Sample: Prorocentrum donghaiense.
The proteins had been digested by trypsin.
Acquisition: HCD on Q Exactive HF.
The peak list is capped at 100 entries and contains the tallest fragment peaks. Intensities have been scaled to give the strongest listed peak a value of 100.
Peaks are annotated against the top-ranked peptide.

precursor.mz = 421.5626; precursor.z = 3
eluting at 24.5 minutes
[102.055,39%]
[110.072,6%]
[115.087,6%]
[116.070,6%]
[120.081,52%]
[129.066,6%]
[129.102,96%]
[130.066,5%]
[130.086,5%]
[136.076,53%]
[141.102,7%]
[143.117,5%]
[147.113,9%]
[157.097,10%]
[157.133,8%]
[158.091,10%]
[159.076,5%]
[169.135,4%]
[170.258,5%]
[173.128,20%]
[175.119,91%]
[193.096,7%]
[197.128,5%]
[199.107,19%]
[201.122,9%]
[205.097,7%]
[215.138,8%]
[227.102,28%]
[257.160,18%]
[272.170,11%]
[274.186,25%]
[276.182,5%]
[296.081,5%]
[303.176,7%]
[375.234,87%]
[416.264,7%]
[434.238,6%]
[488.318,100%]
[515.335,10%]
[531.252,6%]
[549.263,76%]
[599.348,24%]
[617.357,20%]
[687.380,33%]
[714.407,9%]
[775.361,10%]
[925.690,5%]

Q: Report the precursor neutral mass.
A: 1261.666 Da, calculated as (m/z − 1.00728) × 3.

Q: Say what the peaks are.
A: 175.119 is y1; 274.186 is y2; 375.234 is y3; 488.318 is y4; 617.357 is y5; 714.407 is y6; 434.238 is b4; 549.263 is b5; 775.361 is b7; 158.091 is y1-17; 257.160 is y2-17; 599.348 is y5-18; 531.252 is b5-18; 159.076 is internal TG; 173.128 is internal TV-28; 197.128 is internal IT-18; 199.107 is internal PE-28; 201.122 is internal TV; 205.097 is internal GF; 215.138 is internal IT; 227.102 is internal PE; 102.055 is imm(E); 120.081 is imm(F)

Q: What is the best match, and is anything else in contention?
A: KTGFDPEITVR
Reliability: high, 99%
Competing matches: n/a

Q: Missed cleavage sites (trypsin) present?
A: Number missed: 1, directly after K1.

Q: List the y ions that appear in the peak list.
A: y1, y2, y3, y4, y5 and y6.

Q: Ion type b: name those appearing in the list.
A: b4, b5 and b7.

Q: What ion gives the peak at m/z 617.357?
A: m/z: 617.357 | Ion: y5 | Description: the last 5 residues (EITVR), charge 1+